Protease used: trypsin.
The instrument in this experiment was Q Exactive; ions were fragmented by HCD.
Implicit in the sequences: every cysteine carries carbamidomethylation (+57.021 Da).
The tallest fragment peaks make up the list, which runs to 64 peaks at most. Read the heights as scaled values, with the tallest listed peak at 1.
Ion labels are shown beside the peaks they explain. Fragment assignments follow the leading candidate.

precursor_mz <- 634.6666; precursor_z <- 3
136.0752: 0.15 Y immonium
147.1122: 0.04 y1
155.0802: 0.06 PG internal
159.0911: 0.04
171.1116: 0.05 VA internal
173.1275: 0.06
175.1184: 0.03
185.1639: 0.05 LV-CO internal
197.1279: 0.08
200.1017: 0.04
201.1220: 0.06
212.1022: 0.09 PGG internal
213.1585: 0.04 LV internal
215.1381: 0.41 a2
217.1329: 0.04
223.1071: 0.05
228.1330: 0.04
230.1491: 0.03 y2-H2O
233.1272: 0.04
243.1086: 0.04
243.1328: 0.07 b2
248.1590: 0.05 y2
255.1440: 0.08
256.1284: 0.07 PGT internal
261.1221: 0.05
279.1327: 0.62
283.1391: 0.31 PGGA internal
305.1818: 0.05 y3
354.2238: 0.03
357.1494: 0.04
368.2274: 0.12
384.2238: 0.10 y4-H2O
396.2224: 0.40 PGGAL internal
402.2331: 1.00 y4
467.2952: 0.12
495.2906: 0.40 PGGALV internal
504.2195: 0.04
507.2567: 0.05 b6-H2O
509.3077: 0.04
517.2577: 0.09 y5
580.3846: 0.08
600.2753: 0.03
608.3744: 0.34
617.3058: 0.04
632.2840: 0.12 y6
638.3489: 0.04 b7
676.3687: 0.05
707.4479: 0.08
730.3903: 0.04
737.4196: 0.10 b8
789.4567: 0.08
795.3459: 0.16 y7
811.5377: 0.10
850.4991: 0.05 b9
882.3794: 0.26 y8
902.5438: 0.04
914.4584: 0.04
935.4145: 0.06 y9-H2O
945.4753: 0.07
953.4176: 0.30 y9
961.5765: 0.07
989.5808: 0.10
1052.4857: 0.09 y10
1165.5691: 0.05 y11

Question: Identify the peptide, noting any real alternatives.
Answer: EIPGGALVLVASYDDPGTK [high, 99%]

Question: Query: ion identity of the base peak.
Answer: The peak at m/z 402.2331 is y4: the last 4 residues (PGTK), charge 1+.